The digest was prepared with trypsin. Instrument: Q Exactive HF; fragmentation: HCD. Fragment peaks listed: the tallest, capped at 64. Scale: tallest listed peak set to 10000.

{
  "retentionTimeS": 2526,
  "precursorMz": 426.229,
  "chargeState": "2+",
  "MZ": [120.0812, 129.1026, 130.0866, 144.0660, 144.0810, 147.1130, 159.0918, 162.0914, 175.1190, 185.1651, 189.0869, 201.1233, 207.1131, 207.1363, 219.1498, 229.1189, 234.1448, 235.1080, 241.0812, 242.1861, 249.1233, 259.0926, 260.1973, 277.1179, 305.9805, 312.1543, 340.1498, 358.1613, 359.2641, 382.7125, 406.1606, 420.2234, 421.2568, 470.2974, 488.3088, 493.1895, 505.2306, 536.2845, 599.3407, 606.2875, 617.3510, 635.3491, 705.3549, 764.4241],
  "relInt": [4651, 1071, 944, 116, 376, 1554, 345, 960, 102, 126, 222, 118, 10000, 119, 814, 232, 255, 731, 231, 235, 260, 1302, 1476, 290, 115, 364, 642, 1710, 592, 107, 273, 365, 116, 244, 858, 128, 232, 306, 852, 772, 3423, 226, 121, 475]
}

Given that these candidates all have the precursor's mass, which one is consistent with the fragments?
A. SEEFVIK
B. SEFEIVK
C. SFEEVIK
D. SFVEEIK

Candidate C.

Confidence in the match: almost certain, 99%
Fragment annotation: 120.0812 -> F immonium | 129.1026 -> y1-H2O | 130.0866 -> y1-NH3 | 147.1130 -> y1 | 201.1233 -> int(EV-CO) | 207.1131 -> a2 | 229.1189 -> int(EV) | 235.1080 -> b2 | 241.0812 -> int(EE-H2O) | 242.1861 -> y2-H2O | 249.1233 -> int(FE-CO) | 259.0926 -> int(EE) | 260.1973 -> y2 | 277.1179 -> int(FE) | 340.1498 -> int(EEV-H2O) | 358.1613 -> int(EEV) | 359.2641 -> y3 | 382.7125 -> y6(2+) | 406.1606 -> int(FEE) | 470.2974 -> y4-H2O | 488.3088 -> y4 | 493.1895 -> b4 | 505.2306 -> int(FEEV) | 599.3407 -> y5-H2O | 617.3510 -> y5 | 705.3549 -> b6 | 764.4241 -> y6